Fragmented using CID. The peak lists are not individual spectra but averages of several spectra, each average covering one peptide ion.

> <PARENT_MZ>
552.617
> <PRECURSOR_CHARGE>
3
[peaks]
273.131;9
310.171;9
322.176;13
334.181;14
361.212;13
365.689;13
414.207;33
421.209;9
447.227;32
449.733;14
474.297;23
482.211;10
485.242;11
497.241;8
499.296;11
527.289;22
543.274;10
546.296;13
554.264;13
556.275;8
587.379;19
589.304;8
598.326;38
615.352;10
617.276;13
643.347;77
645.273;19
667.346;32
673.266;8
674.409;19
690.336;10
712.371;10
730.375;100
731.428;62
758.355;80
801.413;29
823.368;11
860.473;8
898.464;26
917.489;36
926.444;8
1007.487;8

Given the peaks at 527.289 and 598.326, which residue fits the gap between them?
With a residue mass of 71.037, alanine (A) matches the gap of 71.037.

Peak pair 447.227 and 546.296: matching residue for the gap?
The gap equals 99.069 and corresponds to valine (V), which has a residue mass of 99.068.

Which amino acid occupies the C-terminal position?
The residue is lysine (K).

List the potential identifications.
1. IYHLAC[Carbamidomethyl]PASPVHYK - 0.99

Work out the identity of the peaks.
  310.17 y_2
  447.23 y_3
  546.30 y_4
  643.35 y_5
  322.18 y_5²⁺
  730.38 y_6
  365.69 y_6²⁺
  801.41 y_7
  898.46 y_8
  449.73 y_8²⁺
  690.34 y_12²⁺
  414.21 b_3
  527.29 b_4
  598.33 b_5
  758.36 b_6
  926.44 b_8
  712.37 y_6-H2O
  499.30 a_4
  334.18 int PVH
  421.21 int SPVH
  482.21 int HLAC[Carbamidomethyl]
  485.24 int YHLA
  497.24 int PVHY
  589.30 int PASPVH